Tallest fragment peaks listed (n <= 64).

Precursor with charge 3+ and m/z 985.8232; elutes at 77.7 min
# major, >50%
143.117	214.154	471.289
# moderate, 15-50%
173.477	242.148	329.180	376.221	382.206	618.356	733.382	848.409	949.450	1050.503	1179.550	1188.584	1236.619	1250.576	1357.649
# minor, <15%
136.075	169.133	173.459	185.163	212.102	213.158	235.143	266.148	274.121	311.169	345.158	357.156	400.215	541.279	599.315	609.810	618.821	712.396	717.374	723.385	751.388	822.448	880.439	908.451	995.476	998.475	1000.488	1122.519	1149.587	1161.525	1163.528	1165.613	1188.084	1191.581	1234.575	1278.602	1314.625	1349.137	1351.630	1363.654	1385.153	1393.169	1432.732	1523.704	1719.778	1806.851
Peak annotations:
y5 471.289
y6 +F 618.356
y7 +D 733.382
y8 +D 848.409
y9 +T 949.450
y10 +T 1050.503
y11 +E 1179.550
y12 +A 1250.576
y13 +L 1363.654
y14 +C(cam) 1523.704
y17 +SPV 1806.851
y21^2 1122.519
y24^2 +AQL 1278.602
y26^2 +SA 1357.649
y27^2 +A 1393.169
b2 +(cam)-LA 242.148
b3 +S 329.180
b4 +A 400.215
b6 +AQ 599.315
b7 +L 712.396
b11 1149.587
b12 +S 1236.619
b12^2 618.821
b14 +PV 1432.732
y11-H2O 1161.525
y26-NH3^2 1349.137
b3-H2O 311.169
b4-H2O 382.206
b12-H2O^2 609.810
b17-NH3^2 880.439
b19-NH3^2 995.476
b23-NH3^2 1234.575
a1 143.117
a2 214.154
internal PGG 212.102
internal C(cam)L 274.121
internal C(cam)LA 345.158
internal PVC(cam) 357.156
internal PVC(cam)LA 541.279
Candidate peptides:
  (cam)-LASAAQLNSHVSPVC(cam)LAETTDDFPGGLK (confidence 80%)
Observed mass: 2954.448 Da

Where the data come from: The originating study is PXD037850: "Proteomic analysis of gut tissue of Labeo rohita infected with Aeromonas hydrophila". The sample was taken from Labeo rohita. Sample details: material: intestine tissue; treatment: vehicle (PBS injection); time: 48 hours post infection. The proteins underwent trypsin digestion. Fragment spectra were generated by HCD and measured on Orbitrap Fusion.